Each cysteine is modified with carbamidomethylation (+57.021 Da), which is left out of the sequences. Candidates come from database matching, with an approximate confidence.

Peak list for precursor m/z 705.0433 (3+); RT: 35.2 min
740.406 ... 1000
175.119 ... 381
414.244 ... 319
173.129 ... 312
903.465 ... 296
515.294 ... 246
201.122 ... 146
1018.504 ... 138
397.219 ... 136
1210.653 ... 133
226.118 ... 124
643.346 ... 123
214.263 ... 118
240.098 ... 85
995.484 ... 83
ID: ISTAGRPIGGGKDYPQTPAAR
Assignment confidence: 0.90
Modified residues: none
Formula: C91H149N29O29
Bond coverage: 8 of 20
Neutral mass: 2112.108 Da
Order not shown by the fragments: I1-S2, T3-K12, P18-A20
Assigned peaks: 175.12 (y1+), 414.24 (y4+), 515.29 (y5+), 643.35 (y6+), 740.41 (y7+), 903.47 (y8+), 1018.50 (y9+), 201.12 (b2+), 1210.65 (b13+), 397.22 (y4-NH3+), 173.13 (a2+), 226.12 (internal PQ)

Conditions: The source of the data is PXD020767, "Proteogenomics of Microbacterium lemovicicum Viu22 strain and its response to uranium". Biological source: Microbacterium sp. LEw-1055. Experimental condition: strain: Viu22. The protease here was trypsin. Spectrometer: Q Exactive HF.